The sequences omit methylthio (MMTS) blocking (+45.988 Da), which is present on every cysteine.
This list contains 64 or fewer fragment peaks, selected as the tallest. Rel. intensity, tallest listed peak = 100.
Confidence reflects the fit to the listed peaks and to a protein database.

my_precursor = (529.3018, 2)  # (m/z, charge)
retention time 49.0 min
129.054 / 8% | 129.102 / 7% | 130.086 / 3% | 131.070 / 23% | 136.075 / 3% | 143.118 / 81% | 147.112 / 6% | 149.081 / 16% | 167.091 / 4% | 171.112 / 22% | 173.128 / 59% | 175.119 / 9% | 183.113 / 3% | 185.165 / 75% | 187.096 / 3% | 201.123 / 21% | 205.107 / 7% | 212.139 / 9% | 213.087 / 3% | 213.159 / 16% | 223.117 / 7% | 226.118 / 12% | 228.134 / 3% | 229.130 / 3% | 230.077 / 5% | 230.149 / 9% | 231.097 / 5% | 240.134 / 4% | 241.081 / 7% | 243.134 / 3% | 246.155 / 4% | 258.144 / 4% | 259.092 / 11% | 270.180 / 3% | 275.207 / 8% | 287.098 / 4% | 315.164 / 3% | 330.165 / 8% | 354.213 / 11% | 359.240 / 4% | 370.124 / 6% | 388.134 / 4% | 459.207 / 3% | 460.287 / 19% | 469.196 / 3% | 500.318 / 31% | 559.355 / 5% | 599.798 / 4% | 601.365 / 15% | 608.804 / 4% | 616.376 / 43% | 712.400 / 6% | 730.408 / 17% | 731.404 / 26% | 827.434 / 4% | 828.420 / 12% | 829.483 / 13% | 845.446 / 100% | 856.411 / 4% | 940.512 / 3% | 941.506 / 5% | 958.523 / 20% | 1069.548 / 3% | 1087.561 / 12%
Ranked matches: {"VINDGVTIAR": 0.99}
Modified residues: none | Calculated monoisotopic mass: 1056.5928 Da | Error: -3.5 ppm | Explained intensity: 52% | Backbone bonds with an ion: 9 of 9 | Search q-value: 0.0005 | Organism: Marchantia polymorpha
Matched peaks:
m/z 173.128: internal VT-CO
m/z 175.119: y1+
m/z 183.113: internal VT-H2O
m/z 185.165: a2+
m/z 201.123: internal VT
m/z 213.159: b2+
m/z 228.134: internal IN
m/z 229.130: y2-NH3+
m/z 230.077: internal ND
m/z 246.155: y2+
m/z 287.098: internal NDG
m/z 359.240: y3+
m/z 460.287: y4+
m/z 559.355: y5+
m/z 616.376: y6+
m/z 731.404: y7+
m/z 827.434: y8-H2O+
m/z 828.420: y8-NH3+
m/z 845.446: y8+
m/z 940.512: y9-H2O+
m/z 941.506: y9-NH3+
m/z 958.523: y9+
Probable second peptide in the scan: AVSIEEEVETPQKK/3 at m/z 529.61, with y1+ 147.112, b2+ 171.112, b3+ 258.144, y2+ 275.207, y4+ 500.318, y5+ 601.365, y6+ 730.408, y9+ 1087.561

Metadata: The sample material stems from Marchantia polymorpha. The protease used was trypsin. Instrument: Orbitrap Exploris 480 (fragmentation by HCD).